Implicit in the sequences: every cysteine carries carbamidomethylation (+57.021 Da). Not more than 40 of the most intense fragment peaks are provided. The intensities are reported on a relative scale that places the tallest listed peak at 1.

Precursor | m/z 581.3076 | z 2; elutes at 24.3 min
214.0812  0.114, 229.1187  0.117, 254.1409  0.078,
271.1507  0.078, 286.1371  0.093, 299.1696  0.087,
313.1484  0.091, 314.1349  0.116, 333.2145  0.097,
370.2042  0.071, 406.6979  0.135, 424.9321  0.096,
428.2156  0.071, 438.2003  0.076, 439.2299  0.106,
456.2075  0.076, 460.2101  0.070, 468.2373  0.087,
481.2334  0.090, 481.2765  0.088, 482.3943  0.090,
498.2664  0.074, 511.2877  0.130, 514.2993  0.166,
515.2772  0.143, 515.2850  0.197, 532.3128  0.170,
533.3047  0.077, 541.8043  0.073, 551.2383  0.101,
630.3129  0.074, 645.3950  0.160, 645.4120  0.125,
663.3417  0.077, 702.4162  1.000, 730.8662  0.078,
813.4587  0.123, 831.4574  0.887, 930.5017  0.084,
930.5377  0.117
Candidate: (carb)-STVEGIQASVK
Certainty: high, 90%
Other possibilities: none in contention
Formula: C48H84N14O19 | Precursor error: -2.6 ppm | Share of listed intensity explained: 60% | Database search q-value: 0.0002
Fragment ions: b2-H2O at 214.0812, internal VE at 229.1187, b3-H2O at 313.1484, y3 at 333.2145, internal EGIQ at 428.2156, b4 at 460.2101, y5-H2O at 514.2993, y5-NH3 at 515.2850, y5 at 532.3128, b6 at 630.3129, y6 at 645.3950, y7 at 702.4162, y8-H2O at 813.4587, y8 at 831.4574, y9 at 930.5377

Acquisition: Sample species: Ovis aries. Proteolysis was carried out with trypsin. Measured on timsTOF Pro.